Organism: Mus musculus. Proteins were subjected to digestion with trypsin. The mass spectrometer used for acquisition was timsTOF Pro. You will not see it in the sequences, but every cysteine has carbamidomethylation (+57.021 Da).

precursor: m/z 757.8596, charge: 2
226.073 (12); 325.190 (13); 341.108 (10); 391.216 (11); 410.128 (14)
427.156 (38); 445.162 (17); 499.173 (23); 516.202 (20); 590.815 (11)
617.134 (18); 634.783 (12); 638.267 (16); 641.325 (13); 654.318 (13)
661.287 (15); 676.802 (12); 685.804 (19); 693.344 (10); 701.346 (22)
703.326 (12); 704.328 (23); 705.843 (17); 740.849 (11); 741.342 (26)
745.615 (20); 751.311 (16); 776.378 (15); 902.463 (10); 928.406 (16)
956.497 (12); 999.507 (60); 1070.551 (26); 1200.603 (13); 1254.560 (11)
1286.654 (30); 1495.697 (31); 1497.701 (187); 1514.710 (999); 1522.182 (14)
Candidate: NDSQAPKADAQQNK, very likely, 90%
Chemical formula: C60H99N21O25 | Monoisotopic mass: 1513.7121 Da | Error: -4.9 ppm | Explained intensity: 67% | Protein's organism: Staphylococcus aureus | Cleavage: one end was not made by the enzyme
Ions assigned: 703.326 is y6, 902.463 is y8, 999.507 is y9, 1070.551 is y10, 445.162 is b4, 516.202 is b5, 741.342 is b7, 1254.560 is b12, 590.815 is y11-H2O 2+, 427.156 is b4-H2O, 499.173 is b5-NH3, 1514.710 is precursor